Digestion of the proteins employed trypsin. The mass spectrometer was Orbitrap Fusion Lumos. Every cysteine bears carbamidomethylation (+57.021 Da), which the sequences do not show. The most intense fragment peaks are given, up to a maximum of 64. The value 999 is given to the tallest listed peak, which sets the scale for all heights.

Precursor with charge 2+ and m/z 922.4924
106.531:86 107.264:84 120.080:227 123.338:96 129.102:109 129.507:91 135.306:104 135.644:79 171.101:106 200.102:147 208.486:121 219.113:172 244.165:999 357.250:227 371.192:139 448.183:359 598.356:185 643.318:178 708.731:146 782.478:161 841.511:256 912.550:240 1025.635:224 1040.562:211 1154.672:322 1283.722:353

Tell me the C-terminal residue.
Lysine, written K.

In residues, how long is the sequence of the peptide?
16 amino acid residues.

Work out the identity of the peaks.
244.165 [y2 +PK], 357.250 [y3 +L], 841.511 [y7], 912.550 [y8 +A], 1025.635 [y9 +L], 1154.672 [y10 +E], 1283.722 [y11 +E], 219.113 [b2 +FA], 448.183 [b4 +ND], 129.102 [y1-H2O], 371.192 [internal-EQL], 120.080 [immonium F]

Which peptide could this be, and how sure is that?
1) FANDLEELAKVEQLPK, probability 0.99